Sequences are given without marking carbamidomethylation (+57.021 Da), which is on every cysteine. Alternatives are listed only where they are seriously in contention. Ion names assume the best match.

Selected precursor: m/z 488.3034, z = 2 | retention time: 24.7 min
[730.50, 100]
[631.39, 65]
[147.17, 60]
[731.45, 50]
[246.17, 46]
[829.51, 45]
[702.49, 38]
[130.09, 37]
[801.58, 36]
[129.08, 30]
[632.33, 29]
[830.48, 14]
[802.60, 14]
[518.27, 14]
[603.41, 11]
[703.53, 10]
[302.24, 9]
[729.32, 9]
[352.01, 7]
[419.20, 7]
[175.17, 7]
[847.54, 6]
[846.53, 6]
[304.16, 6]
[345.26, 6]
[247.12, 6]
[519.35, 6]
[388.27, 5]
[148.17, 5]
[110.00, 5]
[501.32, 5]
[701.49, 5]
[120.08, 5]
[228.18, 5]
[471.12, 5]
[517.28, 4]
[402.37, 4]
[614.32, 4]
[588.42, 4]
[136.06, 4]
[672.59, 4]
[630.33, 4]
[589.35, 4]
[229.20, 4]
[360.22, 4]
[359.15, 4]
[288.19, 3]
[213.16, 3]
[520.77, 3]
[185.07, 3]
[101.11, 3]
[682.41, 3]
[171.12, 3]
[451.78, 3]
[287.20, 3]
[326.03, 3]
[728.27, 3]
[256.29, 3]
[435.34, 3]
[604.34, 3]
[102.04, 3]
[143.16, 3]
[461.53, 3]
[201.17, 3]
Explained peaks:
147.17  y1
246.17  y2
345.26  y3
304.16  b2
419.20  b3
518.27  b4
631.39  b5
730.50  b6
829.51  b7
129.08  y1-H2O
130.09  y1-NH3
228.18  y2-H2O
287.20  b2-NH3
501.32  b4-NH3
614.32  b5-NH3
603.41  a5
519.35  b4 iso1
632.33  b5 iso1
731.45  b6 iso1
830.48  b7 iso1
Peptide candidates:
  FRDVIVVK	secure
Mods: none
Precursor mass error: +1.0 ppm
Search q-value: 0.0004
Protein match: Titin (TTN, Q8WZ42)
Location: 26722-26729
Taxon: Homo sapiens
Residues the ladder does not order: F1-R2

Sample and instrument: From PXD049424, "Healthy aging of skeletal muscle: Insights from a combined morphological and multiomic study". Source organism: Homo sapiens. Conditions of this sample: material: skeletal muscle biopsy; clinical group: healthy (no neuromuscular disorder); extract: whole tissue protein lysate, tryptic digest. The protease used was trypsin. Note that the data were acquired on Orbitrap Fusion Lumos with HCD fragmentation. Expect fragment mass errors of up to 0.5 m/z.